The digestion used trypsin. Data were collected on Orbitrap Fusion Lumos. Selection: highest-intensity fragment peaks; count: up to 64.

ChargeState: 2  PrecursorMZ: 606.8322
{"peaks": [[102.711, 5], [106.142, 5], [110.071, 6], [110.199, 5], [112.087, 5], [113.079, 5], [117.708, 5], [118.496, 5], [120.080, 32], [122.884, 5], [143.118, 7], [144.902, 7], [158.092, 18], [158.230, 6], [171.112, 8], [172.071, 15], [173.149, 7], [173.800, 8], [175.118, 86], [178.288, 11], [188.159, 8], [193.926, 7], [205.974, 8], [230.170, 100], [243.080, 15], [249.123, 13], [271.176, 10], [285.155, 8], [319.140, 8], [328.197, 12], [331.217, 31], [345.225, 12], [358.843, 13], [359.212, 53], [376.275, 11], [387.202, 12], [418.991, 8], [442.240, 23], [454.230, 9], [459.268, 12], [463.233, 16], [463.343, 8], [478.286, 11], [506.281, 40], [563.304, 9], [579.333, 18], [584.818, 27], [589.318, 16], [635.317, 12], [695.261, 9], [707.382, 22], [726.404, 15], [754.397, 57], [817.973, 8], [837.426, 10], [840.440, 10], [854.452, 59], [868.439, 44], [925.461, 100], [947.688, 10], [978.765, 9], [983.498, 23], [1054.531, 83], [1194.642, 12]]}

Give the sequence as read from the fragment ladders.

Precursor m/z 606.8322 at 2+ works out to 1211.650 Da neutral mass.

With water plus a proton (19.018) as the starting point, the y ladder from the C-terminus reads:
y1 175.118: +156.100 = R
y3 345.225: +170.107 = tentatively A + V, or G + L/I, order unknown
y4 459.268: +114.043 = N
y6 707.382: +248.114 = tentatively F + T, order unknown
y7 854.452: +147.070 = F
Subtract the last y ion from the whole peptide (MH+): 358.21 = E with the terminal +229.16

Starting from a proton (1.007), the b series reads from the N-terminus:
b1 359.212: +358.205 = E with the terminal +229.16
b2 506.281: +147.069 = F
b4 754.397: +248.116 = tentatively F + T, order unknown
b5 868.439: +114.042 = N
b6 925.461: +57.022 = G
What remains between the final b ion and the whole peptide (MH+, less water)? 269.19 = tentatively L/I + R, order unknown

Between the cleavages of b 925.461 and y 175.118, by the precursor mass: 113.09 = L/I

That gives [TMT6plex]-EF<gap 248.116>NGLR; these steps do not settle the rest. I and L are not distinguished.

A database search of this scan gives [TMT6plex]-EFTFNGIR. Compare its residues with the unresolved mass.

248.116: TF, 248.116 by calculation
Peptide mass: 1211.650 Da (calculated).

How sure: 0.99
Peak assignments: 175.118 -> y1 | 345.225 -> y3 | 459.268 -> y4 | 707.382 -> y6 | 854.452 -> y7 | 359.212 -> b1 | 506.281 -> b2 | 754.397 -> b4 | 868.439 -> b5 | 925.461 -> b6 | 158.092 -> y1-NH3 | 271.176 -> y2-NH3 | 328.197 -> y3-NH3 | 442.240 -> y4-NH3 | 837.426 -> y7-NH3 | 589.318 -> b3-H2O | 331.217 -> a1 | 478.286 -> a2 | 579.333 -> a3 | 726.404 -> a4 | 840.440 -> a5 | 143.118 -> internal GI-CO | 171.112 -> internal GI | 172.071 -> internal NG | 249.123 -> internal FT | 285.155 -> internal NGI | 319.140 -> internal FNG | 112.087 -> imm. R-NH3 | 120.080 -> imm. F | 230.170 -> tag ion